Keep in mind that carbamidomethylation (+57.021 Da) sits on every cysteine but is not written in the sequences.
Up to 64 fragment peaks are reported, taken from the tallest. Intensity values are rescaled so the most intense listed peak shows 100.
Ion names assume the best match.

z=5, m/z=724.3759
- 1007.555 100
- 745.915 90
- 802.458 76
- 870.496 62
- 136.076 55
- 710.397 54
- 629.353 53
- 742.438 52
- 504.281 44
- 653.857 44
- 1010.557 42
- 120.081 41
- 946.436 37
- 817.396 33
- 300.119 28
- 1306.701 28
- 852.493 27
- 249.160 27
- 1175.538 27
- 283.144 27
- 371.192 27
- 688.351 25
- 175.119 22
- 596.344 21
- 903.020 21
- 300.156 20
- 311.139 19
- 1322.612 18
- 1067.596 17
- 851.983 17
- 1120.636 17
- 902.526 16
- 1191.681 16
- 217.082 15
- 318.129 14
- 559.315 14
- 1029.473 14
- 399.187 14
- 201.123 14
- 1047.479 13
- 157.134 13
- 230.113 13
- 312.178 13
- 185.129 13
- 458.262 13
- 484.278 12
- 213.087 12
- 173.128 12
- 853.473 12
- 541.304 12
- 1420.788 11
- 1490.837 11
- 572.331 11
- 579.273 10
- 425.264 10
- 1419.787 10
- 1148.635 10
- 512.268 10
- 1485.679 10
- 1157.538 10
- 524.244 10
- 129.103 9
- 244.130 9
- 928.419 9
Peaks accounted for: y1 175.119; y2 312.178; y3 425.264; y4 572.331; y5 629.353; y6 742.438; y7 870.496; y8 1007.555; y8^2 504.281; y9 1120.636; y10 1191.681; y10^2 596.344; y11 1306.701; y11^2 653.857; y12 1419.787; y12^2 710.397; y13 1490.837; y13^2 745.915; y14^2 802.458; y15^2 851.983; y16^2 902.526; y18^2 1010.557; y20^2 1148.635; b2 244.130; b4 458.262; b5 559.315; b6 688.351; b7 817.396; b8 946.436; b9 1047.479; b9^2 524.244; b10 1175.538; b11 1322.612; b12 1485.679; y7-NH3 853.473; b5-H2O 541.304; b8-H2O 928.419; b9-H2O 1029.473; b10-H2O 1157.538; b10-H2O^2 579.273; int(LA-CO) 157.134; int(IS-CO) 173.128; int(LA) 185.129; int(IS) 201.123; int(DT) 217.082; int(TQ) 230.113; int(FY-CO) 283.144; int(SET-H2O) 300.119; int(AID) 300.156; int(FY) 311.139; int(SET) 318.129; int(AIDA) 371.192; imm. F 120.081; imm. Y 136.076; y16^2 M+1 903.020; y12 M+1 1420.788
Proposed peptide: KDTLTEEETQFYISETVLAIDAIHQLGFIHR (confident)
Mods: none
Elemental formula: C163H253N41O52
Mass error: +0.5 ppm
Share of listed intensity explained: 92%
Backbone bonds with an ion: 27 of 30
Residues whose order the peaks leave open: K1-D2, T3-L4, S14-E15

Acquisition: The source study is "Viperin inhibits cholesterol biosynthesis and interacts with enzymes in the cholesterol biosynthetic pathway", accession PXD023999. The sample is from Homo sapiens. The study asks how the antiviral protein viperin affects cholesterol biosynthesis and which proteins it binds. FLAG-tagged viperin or empty vector was expressed in HEK293T cells, and anti-FLAG immunoprecipitates were analysed by label-free proteomics in triplicate to define the viperin interactome. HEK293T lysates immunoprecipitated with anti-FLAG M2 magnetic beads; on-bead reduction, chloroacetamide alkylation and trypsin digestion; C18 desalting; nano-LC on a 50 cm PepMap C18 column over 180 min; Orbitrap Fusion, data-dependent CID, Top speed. Experimental condition: strain: HEK293T; material: cells; genotype: 3x-FLAG empty vector; treatment: anti-FLAG pull-down; extract: anti-FLAG immunoprecipitation. The digest was prepared with trypsin. The instrument was Orbitrap Fusion, and the fragmentation method was HCD.